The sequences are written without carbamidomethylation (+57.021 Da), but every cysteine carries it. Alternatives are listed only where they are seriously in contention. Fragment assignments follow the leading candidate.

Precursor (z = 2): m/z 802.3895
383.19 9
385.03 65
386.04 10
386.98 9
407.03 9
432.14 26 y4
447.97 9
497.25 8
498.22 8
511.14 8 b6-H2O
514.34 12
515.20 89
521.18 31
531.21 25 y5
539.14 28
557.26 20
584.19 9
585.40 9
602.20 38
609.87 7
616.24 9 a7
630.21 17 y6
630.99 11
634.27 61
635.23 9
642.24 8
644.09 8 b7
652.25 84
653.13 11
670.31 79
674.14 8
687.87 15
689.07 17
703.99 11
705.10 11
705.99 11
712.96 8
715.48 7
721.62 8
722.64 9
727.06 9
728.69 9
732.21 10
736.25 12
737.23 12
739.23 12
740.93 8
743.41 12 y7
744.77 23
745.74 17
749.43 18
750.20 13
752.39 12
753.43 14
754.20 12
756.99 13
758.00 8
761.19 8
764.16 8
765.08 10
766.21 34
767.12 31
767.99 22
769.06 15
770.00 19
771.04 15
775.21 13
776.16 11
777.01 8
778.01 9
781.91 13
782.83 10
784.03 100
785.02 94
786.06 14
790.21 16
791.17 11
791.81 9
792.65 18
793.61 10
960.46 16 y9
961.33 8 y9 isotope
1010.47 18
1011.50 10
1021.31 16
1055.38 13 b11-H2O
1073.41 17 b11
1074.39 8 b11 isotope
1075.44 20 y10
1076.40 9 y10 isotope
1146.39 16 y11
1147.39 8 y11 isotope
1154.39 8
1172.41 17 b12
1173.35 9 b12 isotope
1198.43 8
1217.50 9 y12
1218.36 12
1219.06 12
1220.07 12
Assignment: GTVEAADGCLVVNGNK
Reliability: fairly confident
Modifications: only the fixed ones | Precursor mass error: -1.7 ppm | Cleavages seen: 8 of 15 | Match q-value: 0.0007

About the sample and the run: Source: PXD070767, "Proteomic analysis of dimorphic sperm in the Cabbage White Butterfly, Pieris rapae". Species: Pieris rapae rapae. The study characterizes the sperm proteome of the Cabbage White butterfly, comparing fertilizing eupyrene sperm with anucleate apyrene sperm. Sperm morphs were separated by panning from wild-caught adult males, pooled three males per biological replicate (six per morph), and analyzed label-free with technical replicates. Sample conditions: health: wild-caught adult male. The digestion used trypsin. How were the spectra acquired? On Orbitrap Fusion Lumos, using CID. Expect fragment mass errors of up to 0.5 m/z.